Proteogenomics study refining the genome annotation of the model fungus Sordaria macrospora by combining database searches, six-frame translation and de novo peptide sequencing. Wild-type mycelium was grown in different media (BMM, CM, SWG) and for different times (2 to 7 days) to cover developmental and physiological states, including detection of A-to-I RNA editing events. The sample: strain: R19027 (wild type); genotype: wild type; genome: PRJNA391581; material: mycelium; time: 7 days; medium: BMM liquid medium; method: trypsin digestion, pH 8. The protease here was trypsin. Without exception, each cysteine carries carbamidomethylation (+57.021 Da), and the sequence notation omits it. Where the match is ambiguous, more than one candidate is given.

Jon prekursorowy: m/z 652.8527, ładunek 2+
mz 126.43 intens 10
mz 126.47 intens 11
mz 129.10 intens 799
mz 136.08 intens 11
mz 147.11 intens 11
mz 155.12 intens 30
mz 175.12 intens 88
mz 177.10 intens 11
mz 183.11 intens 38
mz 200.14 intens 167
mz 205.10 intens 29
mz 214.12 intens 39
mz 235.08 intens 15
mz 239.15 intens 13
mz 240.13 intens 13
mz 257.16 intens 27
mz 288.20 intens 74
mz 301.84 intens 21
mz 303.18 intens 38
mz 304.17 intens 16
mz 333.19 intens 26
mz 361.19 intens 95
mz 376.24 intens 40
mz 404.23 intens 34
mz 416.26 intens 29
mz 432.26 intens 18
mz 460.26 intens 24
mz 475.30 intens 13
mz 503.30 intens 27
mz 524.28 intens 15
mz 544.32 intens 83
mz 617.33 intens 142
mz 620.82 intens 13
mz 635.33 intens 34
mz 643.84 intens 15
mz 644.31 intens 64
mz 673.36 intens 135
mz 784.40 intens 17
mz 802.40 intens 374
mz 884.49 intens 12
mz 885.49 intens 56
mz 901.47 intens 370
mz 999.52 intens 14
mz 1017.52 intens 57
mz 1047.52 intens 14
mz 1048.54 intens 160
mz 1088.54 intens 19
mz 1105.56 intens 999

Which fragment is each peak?
1105.56 (y9), 802.40 (y6), 901.47 (y7), 200.14 (b2), 1048.54 (y8), 617.33 (y10²⁺), 673.36 (y5), 175.12 (y1), 544.32 (y4), 376.24 (a4), 183.11 (b2-NH3), 303.18 (y2), 404.23 (b4), 416.26 (y3), 205.10 (int(GF)), 503.30 (b5), 257.16 (b3), 333.19 (int(KGF)), 1088.54 (y9-NH3), 432.26 (int(KGFV)), 784.40 (y6-H2O), 304.17 (int(GFV)), 643.84 (p-H2O²⁺), 239.15 (b3-H2O), 240.13 (b3-NH3), 475.30 (a5), 177.10 (int(GF-CO))

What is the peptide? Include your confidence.
AKGFVEEQLQR (high, 99%)

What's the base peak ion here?
The signal at m/z 1105.56 corresponds to y9, namely the last 9 residues (GFVEEQLQR), charge 1+.

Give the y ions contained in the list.
y1, y2, y3, y4, y5, y6, y7, y8, y9 and y10.

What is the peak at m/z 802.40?
It is y6 at m/z 802.40: the last 6 residues (EEQLQR), charge 1+.